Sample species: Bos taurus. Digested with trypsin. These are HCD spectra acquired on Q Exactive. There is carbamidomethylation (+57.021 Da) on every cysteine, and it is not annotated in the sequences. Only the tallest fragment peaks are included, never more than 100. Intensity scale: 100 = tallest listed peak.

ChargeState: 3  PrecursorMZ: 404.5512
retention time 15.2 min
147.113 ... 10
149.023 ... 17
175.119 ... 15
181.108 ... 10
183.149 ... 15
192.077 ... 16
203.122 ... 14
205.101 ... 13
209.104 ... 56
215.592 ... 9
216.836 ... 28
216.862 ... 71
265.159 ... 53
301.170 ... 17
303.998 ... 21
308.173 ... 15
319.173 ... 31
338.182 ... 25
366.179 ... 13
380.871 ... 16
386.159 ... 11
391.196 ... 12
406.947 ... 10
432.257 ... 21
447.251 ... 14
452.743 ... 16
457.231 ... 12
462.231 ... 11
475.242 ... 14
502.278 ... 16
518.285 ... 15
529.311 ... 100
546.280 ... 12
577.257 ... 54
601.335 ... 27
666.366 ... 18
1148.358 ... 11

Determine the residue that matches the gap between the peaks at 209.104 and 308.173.
gap=99.069; residue=valine (V); residue mass=99.068

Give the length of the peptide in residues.
The peptide is 11 residues long.

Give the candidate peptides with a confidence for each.
AHVTHHPISGR
Posterior probability: 0.99
Close rivals: -

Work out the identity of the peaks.
y5 529.311 | b2 209.104 | y5^2 265.159 | y3 319.173 | internal-HVT 338.182 | y4 432.257 | y6 666.366 | y10^3 380.871 | y9^2 502.278 | y8^2 452.743 | b3 308.173 | a5 518.285 | y1 175.119 | internal-HVTH 475.242 | b5 546.280 | a2 181.108